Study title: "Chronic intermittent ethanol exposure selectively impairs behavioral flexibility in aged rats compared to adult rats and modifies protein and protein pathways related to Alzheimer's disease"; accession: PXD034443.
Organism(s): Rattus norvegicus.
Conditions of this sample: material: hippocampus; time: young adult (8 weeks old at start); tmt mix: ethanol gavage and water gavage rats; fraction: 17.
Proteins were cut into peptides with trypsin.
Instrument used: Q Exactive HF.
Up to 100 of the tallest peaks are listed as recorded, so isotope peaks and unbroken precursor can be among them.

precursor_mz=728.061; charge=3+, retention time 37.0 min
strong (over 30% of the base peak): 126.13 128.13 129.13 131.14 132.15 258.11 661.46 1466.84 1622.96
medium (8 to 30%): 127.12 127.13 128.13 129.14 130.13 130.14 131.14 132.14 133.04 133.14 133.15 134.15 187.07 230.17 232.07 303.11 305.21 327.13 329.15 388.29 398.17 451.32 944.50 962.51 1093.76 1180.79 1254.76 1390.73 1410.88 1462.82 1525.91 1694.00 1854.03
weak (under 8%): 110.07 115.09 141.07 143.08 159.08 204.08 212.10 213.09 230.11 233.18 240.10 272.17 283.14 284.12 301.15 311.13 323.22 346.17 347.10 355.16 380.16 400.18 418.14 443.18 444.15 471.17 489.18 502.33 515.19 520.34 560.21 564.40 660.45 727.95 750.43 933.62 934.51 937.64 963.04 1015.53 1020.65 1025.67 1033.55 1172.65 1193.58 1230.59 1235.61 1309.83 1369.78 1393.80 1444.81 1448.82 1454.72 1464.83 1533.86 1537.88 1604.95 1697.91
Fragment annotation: 1622.96 -> y9, 661.46 -> y3, 129.13 -> reporter ion, 126.13 -> reporter ion, 131.14 -> reporter ion, 132.15 -> reporter ion, 258.11 -> b3, 128.13 -> reporter ion, 127.13 -> reporter ion, 127.12 -> reporter ion, 1694.00 -> y10, 130.14 -> reporter ion, 962.51 -> internal-PDTESK(tmtpro), 1410.88 -> y7, 131.14 -> reporter ion, 130.13 -> reporter ion, 451.32 -> y1, 129.14 -> reporter ion, 1180.79 -> y5, 128.13 -> reporter ion, 132.14 -> reporter ion, 134.15 -> reporter ion, 187.07 -> b2, 329.15 -> b4, 1854.03 -> y11, 133.14 -> reporter ion, 1525.91 -> y8, 133.15 -> reporter ion, 303.11 -> internal-AAC(cam), 305.21 -> whole tag, 1093.76 -> y4, 232.07 -> internal-AC(cam), 133.04 -> immonium C(cam), 1309.83 -> y6, 1604.95 -> y9-H2O, 284.12 -> internal-APD, 489.18 -> b5, 213.09 -> internal-PD, 418.14 -> internal-DAAC(cam), 204.08 -> internal-AC(cam)-CO, 301.15 -> a4, 443.18 -> internal-PDTE, 750.43 -> internal-TESK(tmtpro), 520.34 -> internal-SK(tmtpro), 159.08 -> a2, 564.40 -> y2, 444.15 -> internal-C(cam)APD, 311.13 -> b4-H2O, 471.17 -> b5-H2O, 115.09 -> internal-AA-CO, 240.10 -> b3-H2O, 230.11 -> a3, 143.08 -> internal-AA, 560.21 -> b6, 502.33 -> internal-SK(tmtpro)-H2O, 963.04 -> y12++
ID: ADAAC(cam)APDTESK(tmtpro)PIK(tmtpro) (secure, 99%)
Modifications: carbamidomethylation on C5, a TMTpro tag on K12 and a TMTpro tag on K15; Molecular formula: C81[13C]14H158N20[15N]4O31S; Theoretical neutral mass: 2181.1597 Da; Matched intensity: 77%; Backbone bonds with an ion: 13 of 14; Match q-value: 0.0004; From protein: Diacylglycerol kinase gamma (Dgkg, P49620)